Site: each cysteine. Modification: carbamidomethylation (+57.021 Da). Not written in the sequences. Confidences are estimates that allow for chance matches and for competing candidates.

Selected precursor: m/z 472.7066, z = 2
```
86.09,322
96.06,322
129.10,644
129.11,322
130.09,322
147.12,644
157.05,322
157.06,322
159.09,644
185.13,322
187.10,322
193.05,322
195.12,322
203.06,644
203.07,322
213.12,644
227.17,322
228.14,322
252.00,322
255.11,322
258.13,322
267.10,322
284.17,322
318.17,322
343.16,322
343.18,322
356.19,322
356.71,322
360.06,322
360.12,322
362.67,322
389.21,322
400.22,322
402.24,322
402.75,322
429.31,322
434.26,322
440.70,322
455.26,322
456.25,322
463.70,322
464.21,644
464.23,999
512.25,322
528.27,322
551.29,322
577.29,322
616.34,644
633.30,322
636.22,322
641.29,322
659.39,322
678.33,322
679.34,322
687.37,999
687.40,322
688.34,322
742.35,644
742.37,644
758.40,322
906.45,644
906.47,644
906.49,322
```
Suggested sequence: SDTEM(+15.99)FAK 90%
PTMs: oxidation on M5 | Molecular formula: C39H61N9O16S | Theoretical neutral mass: 943.3957 Da | Error: +3.1 ppm | Share of listed intensity explained: 19% | Bonds covered: 4 of 7 | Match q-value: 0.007 | From protein: Glutamate-1-semialdehyde 2,1-aminomutase (hemL, P56115) | Residues: 374-381
Peak annotations:
  129.10 y1-H2O
  147.12 y1
  203.07 b2
  362.67 y6-H2O++
  440.70 p-CH4SO++
  463.70 p-H2O++
  464.21 p-NH3++
  512.25 y4
  577.29 y5-CH4SO
  641.29 y5
  742.35 y6

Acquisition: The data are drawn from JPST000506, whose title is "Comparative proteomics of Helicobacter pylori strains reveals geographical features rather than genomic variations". Sample details: organism: Helicobacter pylori. Digested with trypsin.